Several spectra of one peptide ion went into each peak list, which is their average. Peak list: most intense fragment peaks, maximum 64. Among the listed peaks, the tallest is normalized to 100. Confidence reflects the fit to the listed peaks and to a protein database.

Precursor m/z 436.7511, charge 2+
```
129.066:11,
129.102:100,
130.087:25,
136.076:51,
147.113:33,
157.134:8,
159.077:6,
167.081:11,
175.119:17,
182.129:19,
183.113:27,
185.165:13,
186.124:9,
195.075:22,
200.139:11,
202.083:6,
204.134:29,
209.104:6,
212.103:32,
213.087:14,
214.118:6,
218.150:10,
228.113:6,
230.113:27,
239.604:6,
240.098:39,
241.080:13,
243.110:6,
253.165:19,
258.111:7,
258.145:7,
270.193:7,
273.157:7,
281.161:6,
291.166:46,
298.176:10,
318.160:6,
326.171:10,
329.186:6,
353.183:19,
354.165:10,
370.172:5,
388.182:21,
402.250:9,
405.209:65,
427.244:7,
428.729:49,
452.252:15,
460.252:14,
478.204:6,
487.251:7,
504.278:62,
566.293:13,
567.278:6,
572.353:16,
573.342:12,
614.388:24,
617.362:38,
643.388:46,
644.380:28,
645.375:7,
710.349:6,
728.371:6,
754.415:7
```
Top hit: TQAGIVQR
Certainty: strong, 90%
Modifications: none | Monoisotopic mass: 871.4876 Da | Explained intensity: 15% | Species: Escherichia coli | Order taken from the database: T1-Q2, G4-I5, V6-Q7
Fragment assignments: 175.119 y1, 212.103 b2-H2O, 213.087 b2-NH3, 230.113 b2, 273.157 a3, 402.250 y3, 572.353 y5, 643.388 y6, 754.415 y7-NH3

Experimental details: Organism of origin: Escherichia coli. Fragmentation method: HCD.